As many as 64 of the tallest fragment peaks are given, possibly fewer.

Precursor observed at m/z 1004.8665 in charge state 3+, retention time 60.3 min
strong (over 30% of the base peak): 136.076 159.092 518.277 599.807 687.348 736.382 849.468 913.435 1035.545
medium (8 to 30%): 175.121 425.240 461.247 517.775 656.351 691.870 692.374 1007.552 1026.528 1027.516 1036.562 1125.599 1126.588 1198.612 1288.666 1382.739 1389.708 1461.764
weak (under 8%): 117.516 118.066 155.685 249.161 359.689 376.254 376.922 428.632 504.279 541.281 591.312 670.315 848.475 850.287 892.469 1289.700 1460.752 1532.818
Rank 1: [TMTpro]-ASGTDLWYLAVAATYVLPEPETANR (confident)
Modifications: a TMTpro tag on the N-terminus; Mass error: +7.0 ppm; Share of listed intensity explained: 64%; Observed mass: 3011.578 Da; Order not fixed by the main ion series: S2-D5, L9-A10, V11-A12, P18-E19, P20-E21, T22-N24
Fragment annotation:
b_6 849.468
Imm-W 159.092
y_8 913.435
Imm-Y 136.076
b_7 1035.545
b_5 736.382
y_6 687.348
y_9 1026.528
y_10 1125.599
b_8 1198.612
y_12 1389.708
y_1 175.121
y_11 1288.666
y_4 461.247
y_13 isotope 1461.764
b_10 1382.739
a_7 1007.552
y_13 1460.752
b_1 376.254
y_6-NH3 670.315

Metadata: Sample: Mus musculus. Sample details: material: medial prefrontal cortex. Digestion of the proteins employed trypsin. Instrument of acquisition: Orbitrap Fusion Lumos.